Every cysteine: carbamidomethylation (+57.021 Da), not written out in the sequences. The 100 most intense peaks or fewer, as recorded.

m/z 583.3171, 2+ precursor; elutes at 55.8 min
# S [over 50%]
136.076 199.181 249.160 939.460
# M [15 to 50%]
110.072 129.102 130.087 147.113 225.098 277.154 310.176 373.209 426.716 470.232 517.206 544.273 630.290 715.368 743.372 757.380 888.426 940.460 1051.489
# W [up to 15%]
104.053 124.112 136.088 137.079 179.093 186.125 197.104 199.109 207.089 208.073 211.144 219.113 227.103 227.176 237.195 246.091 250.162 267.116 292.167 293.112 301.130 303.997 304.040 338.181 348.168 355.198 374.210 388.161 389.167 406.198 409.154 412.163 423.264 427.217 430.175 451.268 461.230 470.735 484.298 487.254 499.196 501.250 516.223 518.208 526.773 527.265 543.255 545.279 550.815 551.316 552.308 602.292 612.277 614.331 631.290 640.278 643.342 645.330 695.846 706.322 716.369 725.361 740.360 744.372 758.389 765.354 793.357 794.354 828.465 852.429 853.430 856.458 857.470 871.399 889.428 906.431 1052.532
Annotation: y(1) +K at 147.113; y(2) +Y at 310.176; y(3) +I at 423.264; y(4) +E at 552.308; y(5) +Y at 715.368; y(6) +H at 852.429; y(6) 2+ at 426.716; y(7) +S at 939.460; y(7) 2+ at 470.232; y(8) +L at 1052.532; y(8) 2+ at 526.773; b(2) +LL at 227.176; b(4) +SH at 451.268; b(5) +Y at 614.331; b(6) +E at 743.372; b(7) +I at 856.458; y(1)-H2O at 129.102; y(1)-NH3 at 130.087; y(2)-H2O at 292.167; y(7)-H2O 2+ at 461.230; b(6)-H2O at 725.361; a(2) at 199.181; a(7) at 828.465; int SH-CO at 197.104; int SH-H2O at 207.089; int SH at 225.098; int YE at 293.112; int HY at 301.130; int LSH at 338.181; int SHY at 388.161; int YEI at 406.198; int HYE-H2O at 412.163; int HYE at 430.175; int LSHY at 501.250; int SHYE at 517.206; int HYEI at 543.255; immonium H at 110.072; immonium Y at 136.076; immonium Y iso1 at 137.079; int SHY iso1 at 389.167; y(6) 2+ iso1 at 427.217; y(7) 2+ iso1 at 470.735; int SHYE iso1 at 518.208; y(5) iso1 at 716.369; b(6) iso1 at 744.372; y(6) iso1 at 853.430; y(7) iso1 at 940.460
Interpretation: LLSHYEIYK
Confidence: high, 99%
Close rivals: none close
Theoretical neutral mass: 1164.6179 Da
Matched intensity: 61%
Bonds covered: 8 of 8
Neutral mass: 1164.620 Da
Probable co-eluting peptide: IYMNVGNPEK, 2+, precursor 582.79. Ions: b(2) at 277.154; y(3) at 373.209; y(4) at 487.254; y(5) at 544.273; y(6) at 643.342; y(7) at 757.380; y(8) at 888.426; b(8) at 889.428; y(9) at 1051.489

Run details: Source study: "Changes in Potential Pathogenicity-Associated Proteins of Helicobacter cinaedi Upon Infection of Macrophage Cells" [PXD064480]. Sample source (organism): Helicobacter cinaedi CCUG 18818 = ATCC BAA-847. The sample: strain: ATCC BAA-847. Digestion of the proteins employed trypsin. Acquisition was done on Q Exactive HF.